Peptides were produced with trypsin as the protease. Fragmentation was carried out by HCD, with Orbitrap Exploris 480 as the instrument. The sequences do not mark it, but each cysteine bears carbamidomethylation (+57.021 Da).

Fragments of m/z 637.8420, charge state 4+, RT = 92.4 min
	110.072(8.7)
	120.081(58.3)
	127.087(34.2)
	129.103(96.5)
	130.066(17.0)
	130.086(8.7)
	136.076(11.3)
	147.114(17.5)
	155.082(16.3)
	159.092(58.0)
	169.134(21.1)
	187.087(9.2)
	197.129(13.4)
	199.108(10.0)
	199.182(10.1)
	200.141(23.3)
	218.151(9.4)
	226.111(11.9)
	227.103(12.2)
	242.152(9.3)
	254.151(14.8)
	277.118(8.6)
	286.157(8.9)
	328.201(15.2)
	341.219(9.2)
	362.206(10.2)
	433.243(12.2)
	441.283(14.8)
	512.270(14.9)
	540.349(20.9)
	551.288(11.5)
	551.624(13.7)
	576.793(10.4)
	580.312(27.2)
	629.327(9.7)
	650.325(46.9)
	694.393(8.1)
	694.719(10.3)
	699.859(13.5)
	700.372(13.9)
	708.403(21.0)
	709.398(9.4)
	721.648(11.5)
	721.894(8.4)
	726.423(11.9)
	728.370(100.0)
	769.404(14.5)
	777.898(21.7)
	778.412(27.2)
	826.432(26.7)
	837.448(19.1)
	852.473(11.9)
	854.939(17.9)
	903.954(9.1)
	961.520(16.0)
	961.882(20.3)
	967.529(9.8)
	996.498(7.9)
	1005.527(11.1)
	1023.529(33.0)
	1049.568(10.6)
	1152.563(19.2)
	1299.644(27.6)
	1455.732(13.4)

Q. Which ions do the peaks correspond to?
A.
imm F: 120.081
int GP-CO: 127.087
y1-H2O+: 129.103
y1-NH3+: 130.086
y1+: 147.114
int GP: 155.082
imm W: 159.092
int PV-CO: 169.134
int PV: 197.129
b2+: 200.141
int QI: 242.152
int GPV: 254.151
int FE: 277.118
int VW: 286.157
b3+: 328.201
int QIV: 341.219
y4+: 362.206
y5+: 433.243
b4+: 441.283
y9++: 512.270
b5+: 540.349
y15+++: 551.288
y15+++ 13C: 551.624
y10++: 576.793
y6+: 580.312
int PVGVFE: 629.327
y11++: 650.325
y12++: 699.859
y7+: 708.403
b6-NH3+: 709.398
b6+: 726.423
y13++: 728.370
y14++: 777.898
y15++: 826.432
y8+: 837.448
y16++: 854.939
y18-NH3++: 996.498
y9-H2O+: 1005.527
y9+: 1023.529
b18-H2O++: 1049.568
y10+: 1152.563
y11+: 1299.644
y13+: 1455.732

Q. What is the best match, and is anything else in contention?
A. AKQIVWNGPVGVFEWEKFAGGTK - 0.99

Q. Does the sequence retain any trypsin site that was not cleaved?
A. The enzyme failed to cut after K2 and K17, giving a count of 2.

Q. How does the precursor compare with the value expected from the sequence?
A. +4.5 ppm, based on a calculated m/z of 637.8391.

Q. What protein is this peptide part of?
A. Phosphoglycerate kinase (PGK1, A0A6J0SUG5, Pogona vitticeps), residues 331 to 353.